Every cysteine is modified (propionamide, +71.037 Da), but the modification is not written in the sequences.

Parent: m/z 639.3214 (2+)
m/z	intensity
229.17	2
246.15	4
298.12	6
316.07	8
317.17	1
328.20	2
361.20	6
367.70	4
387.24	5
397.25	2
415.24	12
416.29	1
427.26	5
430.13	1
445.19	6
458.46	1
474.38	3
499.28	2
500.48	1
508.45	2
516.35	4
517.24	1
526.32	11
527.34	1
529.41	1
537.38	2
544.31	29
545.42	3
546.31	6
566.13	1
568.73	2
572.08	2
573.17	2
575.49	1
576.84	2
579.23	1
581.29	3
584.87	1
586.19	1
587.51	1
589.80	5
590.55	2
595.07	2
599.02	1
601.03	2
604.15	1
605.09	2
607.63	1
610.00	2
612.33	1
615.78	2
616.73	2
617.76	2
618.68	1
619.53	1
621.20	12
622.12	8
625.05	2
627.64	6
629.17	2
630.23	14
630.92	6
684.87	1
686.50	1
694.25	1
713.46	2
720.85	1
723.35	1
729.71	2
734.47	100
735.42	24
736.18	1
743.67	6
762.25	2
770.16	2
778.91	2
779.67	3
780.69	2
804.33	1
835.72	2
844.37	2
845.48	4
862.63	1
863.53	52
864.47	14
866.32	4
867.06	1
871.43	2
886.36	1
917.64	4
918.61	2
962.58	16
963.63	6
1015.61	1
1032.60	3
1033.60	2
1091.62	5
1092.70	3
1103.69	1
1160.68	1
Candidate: VSEVEPYIDAR
Certainty: almost certain
Modified residues: none; Formula: C56H88N14O20; Monoisotopic mass: 1276.6299 Da; Precursor error: -1.3 ppm; Share of listed intensity explained: 70%; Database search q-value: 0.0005; Neutral mass: 1276.628 Da; Stretches of unproven order: P6-Y7, A10-R11
Labelled peaks: y2 = 246.15; b3-H2O = 298.12; b3 = 316.07; y3 = 361.20; a4 = 387.24; b4-H2O = 397.25; b4 = 415.24; b4 isotope = 416.29; y4 = 474.38; a5 = 516.35; b5-H2O = 526.32; b5-H2O isotope = 527.34; b5 = 544.31; b5 isotope = 545.42; y9++ = 546.31; y10++ = 589.80; prec-H2O++ = 630.23; y6 = 734.47; y6 isotope = 735.42; y7-H2O = 845.48; y7 = 863.53; y7 isotope = 864.47; b8 = 917.64; b8 isotope = 918.61; y8 = 962.58; y8 isotope = 963.63; b9 = 1032.60; b9 isotope = 1033.60; y9 = 1091.62; y9 isotope = 1092.70

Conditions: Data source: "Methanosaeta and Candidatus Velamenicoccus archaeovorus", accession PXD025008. Digestion enzyme: trypsin. MS/MS on LTQ Orbitrap Velos, fragmentation by CID. Fragment tolerance: 0.5 m/z.